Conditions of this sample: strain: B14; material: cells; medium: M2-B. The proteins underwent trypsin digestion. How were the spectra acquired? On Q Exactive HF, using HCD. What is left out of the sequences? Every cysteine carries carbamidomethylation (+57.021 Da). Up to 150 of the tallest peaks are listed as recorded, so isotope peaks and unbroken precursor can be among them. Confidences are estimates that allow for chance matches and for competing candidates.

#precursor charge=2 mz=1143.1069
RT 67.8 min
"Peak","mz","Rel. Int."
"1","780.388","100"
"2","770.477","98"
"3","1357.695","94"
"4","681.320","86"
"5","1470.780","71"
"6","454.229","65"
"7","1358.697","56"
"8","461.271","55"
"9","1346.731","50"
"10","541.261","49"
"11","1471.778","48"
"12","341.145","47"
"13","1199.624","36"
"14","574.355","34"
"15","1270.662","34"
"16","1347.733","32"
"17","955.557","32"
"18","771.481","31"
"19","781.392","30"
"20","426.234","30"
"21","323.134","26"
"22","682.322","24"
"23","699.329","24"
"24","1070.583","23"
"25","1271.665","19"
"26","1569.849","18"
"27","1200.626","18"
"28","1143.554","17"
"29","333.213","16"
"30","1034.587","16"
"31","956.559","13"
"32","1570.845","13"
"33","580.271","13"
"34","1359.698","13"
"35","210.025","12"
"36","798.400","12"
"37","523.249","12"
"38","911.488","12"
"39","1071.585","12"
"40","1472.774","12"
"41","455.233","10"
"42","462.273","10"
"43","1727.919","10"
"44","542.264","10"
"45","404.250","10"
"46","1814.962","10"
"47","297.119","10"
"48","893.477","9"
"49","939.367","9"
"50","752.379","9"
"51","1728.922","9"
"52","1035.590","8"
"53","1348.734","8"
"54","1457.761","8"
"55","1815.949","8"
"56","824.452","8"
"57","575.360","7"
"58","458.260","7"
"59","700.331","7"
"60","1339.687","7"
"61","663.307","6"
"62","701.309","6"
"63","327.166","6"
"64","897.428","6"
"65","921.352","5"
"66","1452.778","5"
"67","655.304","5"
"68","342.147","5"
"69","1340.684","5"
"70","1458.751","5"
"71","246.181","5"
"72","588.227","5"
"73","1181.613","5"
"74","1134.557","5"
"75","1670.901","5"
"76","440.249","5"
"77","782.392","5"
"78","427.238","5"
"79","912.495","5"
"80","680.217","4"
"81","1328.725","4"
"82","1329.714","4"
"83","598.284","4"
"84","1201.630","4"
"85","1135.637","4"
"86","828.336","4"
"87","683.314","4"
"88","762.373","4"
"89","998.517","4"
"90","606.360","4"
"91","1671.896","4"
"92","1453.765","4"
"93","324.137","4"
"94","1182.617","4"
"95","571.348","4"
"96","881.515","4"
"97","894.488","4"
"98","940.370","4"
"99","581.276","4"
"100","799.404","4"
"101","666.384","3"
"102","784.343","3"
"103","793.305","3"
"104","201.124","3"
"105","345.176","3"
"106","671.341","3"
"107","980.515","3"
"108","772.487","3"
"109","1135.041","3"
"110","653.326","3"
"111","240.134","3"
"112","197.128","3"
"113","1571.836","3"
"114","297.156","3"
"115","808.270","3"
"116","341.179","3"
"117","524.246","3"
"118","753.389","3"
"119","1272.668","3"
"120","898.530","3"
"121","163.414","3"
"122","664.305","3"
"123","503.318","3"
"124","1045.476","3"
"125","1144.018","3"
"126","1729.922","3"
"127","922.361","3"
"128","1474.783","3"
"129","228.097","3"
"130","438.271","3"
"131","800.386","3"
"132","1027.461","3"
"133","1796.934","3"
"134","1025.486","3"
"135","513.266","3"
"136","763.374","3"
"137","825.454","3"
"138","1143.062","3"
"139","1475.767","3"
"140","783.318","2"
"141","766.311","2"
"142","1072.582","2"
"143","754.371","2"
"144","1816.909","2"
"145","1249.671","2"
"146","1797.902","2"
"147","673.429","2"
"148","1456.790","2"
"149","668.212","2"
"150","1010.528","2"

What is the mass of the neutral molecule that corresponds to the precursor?
2284.199 Da, where the mass equals 2 times (m/z − 1.00728).

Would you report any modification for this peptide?
No, none.

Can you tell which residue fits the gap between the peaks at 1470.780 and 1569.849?
gap=99.069; residue=valine (V); residue mass=99.068

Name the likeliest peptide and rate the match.
QTQISGTVISAEDGQPVIGASVK (confident, 99%)

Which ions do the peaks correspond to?
y8 (770.477), y14 (1357.695), y15 (1470.780), b4-NH3 (454.229), y14 isotope (1358.697), y5 (461.271), b5-NH3 (541.261), y15 isotope (1471.778), b3-NH3 (341.145), y12 (1199.624), y6 (574.355), y13 (1270.662), y10 (955.557), y8 isotope (771.481), b7-NH3 (699.329), y11 (1070.583), y13 isotope (1271.665), y16 (1569.849), y12 isotope (1200.626), y3 (333.213), y10 isotope (956.559), y16 isotope (1570.845), y14 2nd isotope (1359.698), b8-NH3 (798.400), b9-NH3 (911.488), y11 isotope (1071.585), y15 2nd isotope (1472.774), b4-NH3 isotope (455.233), y5 isotope (462.273), y18 (1727.919), b5-NH3 isotope (542.264), y4 (404.250), y19 (1814.962), y18 isotope (1728.922), y6 isotope (575.360), b7-NH3 isotope (700.331), y14-H2O (1339.687), y15-H2O (1452.778), b3-NH3 isotope (342.147), y14-H2O isotope (1340.684), y2 (246.181), y12-H2O (1181.613), y17 (1670.901), b9-NH3 isotope (912.495), b6-NH3 (598.284), y12 2nd isotope (1201.630), b10-NH3 (998.517), y17 isotope (1671.896), y12-H2O isotope (1182.617), y9-NH3 (881.515), b8-NH3 isotope (799.404), internal-IS (201.124), internal-SGTV (345.176), y8 2nd isotope (772.487), internal-PV (197.128), y16 2nd isotope (1571.836), y13 2nd isotope (1272.668), y9 (898.530), y18 2nd isotope (1729.922), internal-QPVI (438.271), y19-H2O (1796.934), y11 2nd isotope (1072.582), y7 (673.429)

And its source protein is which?
Putative RagA protein (PBR_0001, D8DXH1), residues 16 to 38.

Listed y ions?
y2, y3, y4, y5, y6, y7, y8, y9, y10, y11, y12, y13, y14, y15, y16, y17, y18 and y19.